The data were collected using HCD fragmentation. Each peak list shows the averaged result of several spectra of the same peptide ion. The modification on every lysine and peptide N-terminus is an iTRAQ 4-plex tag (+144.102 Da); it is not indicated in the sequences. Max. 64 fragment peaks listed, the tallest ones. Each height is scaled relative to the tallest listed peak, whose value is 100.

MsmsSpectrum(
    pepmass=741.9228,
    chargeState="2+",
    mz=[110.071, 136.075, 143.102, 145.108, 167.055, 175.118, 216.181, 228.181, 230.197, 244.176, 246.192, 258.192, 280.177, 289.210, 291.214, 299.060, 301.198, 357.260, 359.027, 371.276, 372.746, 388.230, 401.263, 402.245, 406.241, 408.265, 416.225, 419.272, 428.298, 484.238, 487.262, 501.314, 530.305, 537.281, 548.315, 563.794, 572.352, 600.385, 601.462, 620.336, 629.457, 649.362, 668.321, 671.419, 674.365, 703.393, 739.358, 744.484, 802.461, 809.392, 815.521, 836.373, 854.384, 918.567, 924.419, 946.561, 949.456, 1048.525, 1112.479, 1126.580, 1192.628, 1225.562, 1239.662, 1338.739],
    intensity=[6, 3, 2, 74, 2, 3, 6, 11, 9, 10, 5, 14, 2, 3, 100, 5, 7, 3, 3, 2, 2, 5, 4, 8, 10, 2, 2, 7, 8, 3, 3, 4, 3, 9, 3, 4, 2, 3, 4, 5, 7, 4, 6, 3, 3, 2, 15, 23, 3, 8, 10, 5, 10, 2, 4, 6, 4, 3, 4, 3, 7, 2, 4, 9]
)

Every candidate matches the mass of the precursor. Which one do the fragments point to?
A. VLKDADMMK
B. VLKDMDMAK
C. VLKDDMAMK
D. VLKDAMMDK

D
Matches among the b and y ions: 16 for A, 13 for B, 13 for C and 19 for D.

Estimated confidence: 99%
Fragment annotation:
y1: 291.21
y2: 406.24
y3: 537.28
y4: 668.32
y5: 739.36
y6: 854.38
y7: 1126.58
y7++: 563.79
y8: 1239.66
y8++: 620.34
b1: 244.18
b2: 357.26
b3: 629.46
b4: 744.48
b4++: 372.75
b5: 815.52
b5++: 408.27
b6: 946.56
b8: 1192.63
y2-H2O: 388.23
y6-H2O: 836.37
b7-H2O++: 530.31
a1: 216.18
a3: 601.46
a6: 918.57
internal LKD: 501.31
internal LKDA: 572.35
whole tag: 145.11